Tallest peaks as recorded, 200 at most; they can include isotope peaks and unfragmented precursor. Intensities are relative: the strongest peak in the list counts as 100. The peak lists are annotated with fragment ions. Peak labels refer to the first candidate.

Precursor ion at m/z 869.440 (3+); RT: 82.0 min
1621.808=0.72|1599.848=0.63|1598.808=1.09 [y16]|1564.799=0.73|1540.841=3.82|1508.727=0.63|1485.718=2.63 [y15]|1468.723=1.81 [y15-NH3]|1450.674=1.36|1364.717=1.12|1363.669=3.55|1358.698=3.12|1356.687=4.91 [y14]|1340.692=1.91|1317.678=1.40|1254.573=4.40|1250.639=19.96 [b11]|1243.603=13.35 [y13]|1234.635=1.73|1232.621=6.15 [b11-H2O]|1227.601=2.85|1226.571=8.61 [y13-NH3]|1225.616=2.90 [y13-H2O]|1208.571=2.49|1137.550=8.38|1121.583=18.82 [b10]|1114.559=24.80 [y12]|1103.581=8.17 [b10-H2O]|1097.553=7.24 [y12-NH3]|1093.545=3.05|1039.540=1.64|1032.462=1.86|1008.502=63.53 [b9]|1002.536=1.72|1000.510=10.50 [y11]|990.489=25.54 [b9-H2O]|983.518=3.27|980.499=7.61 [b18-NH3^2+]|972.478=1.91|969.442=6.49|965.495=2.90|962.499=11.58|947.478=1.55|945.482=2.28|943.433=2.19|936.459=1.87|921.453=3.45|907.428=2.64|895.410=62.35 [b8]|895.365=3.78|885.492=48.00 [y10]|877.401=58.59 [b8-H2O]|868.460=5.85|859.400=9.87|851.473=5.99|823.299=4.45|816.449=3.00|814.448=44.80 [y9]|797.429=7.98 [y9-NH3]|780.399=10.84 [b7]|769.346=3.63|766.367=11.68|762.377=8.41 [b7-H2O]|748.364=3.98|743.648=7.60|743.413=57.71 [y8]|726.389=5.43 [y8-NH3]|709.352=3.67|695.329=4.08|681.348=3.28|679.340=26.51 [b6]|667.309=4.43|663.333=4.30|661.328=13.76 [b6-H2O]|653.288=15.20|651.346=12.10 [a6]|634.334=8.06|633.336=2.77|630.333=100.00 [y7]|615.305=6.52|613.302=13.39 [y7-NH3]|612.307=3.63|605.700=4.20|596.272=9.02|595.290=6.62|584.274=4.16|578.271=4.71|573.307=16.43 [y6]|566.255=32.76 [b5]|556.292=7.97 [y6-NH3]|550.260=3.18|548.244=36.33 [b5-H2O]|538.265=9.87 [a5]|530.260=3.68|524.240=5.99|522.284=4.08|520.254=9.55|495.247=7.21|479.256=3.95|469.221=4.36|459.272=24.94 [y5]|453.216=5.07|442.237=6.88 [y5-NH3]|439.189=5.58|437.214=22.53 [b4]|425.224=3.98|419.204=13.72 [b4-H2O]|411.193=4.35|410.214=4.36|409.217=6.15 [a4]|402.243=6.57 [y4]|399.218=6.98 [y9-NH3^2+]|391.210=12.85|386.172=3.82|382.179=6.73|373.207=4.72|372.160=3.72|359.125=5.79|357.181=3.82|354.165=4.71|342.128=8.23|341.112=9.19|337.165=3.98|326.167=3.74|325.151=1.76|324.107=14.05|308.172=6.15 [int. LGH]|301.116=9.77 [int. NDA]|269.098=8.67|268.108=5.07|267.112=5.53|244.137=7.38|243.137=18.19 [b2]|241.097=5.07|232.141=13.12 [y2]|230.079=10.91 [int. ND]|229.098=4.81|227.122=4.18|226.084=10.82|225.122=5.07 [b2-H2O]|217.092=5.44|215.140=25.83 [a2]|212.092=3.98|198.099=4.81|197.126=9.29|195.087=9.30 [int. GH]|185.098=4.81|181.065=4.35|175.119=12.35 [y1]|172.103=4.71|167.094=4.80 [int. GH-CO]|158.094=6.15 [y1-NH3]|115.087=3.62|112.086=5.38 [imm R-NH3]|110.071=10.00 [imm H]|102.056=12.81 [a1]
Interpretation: ELGHEITDILEIENDAALGNGGLGR
Conf.: low
Lower-ranked matches: ELGHELTDILEIENDAALGNGGLGR - low

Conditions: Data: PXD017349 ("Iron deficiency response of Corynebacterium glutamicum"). Species sampled: Corynebacterium glutamicum ATCC 13032. Recorded for this sample: strain: ATCC 13032; genotype: wild type; material: cells; medium: glucose minimal medium; time: late exponential phase; treatment: regular iron; dose: 36 µM iron. enzyme=trypsin. Measured on TripleTOF 6600.